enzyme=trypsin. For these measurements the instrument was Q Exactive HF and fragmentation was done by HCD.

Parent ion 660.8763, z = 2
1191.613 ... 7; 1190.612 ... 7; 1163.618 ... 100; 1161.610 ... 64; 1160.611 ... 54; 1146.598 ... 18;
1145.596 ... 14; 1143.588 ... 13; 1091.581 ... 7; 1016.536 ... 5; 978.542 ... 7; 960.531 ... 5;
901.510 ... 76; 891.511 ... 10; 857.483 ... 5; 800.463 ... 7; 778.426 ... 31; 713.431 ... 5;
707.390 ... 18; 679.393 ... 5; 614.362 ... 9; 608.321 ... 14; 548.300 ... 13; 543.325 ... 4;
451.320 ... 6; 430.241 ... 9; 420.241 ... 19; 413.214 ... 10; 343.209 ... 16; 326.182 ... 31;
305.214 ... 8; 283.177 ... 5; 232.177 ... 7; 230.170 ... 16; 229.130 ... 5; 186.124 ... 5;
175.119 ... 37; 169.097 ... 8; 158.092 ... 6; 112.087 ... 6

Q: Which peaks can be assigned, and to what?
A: 175.12 y(1) +R, 343.21 y(3) +PA, 430.24 y(4) +S, 543.33 y(5) +L, 614.36 y(6) +A, 713.43 y(7) +V, 800.46 y(8) +S, 901.51 y(9) +T, 420.24 b(1) +(tmtpro)-D, 608.32 b(3) +TS, 707.39 b(4) +V, 778.43 b(5) +A, 891.51 b(6) +L, 978.54 b(7) +S, 158.09 y(1)-NH3, 229.13 y(2)-NH3, 326.18 y(3)-NH3, 413.21 y(4)-NH3, 960.53 b(7)-H2O, 679.39 a(4), 169.10 PA internal, 112.09 imm R-NH3, 305.21 intact tag

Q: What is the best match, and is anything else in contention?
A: (tmtpro)-DTSVALSPAR (confidence 99%)

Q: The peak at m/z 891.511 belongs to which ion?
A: mz=891.511; ion=b(6); description=the first 6 residues (DTSVAL), charge 1+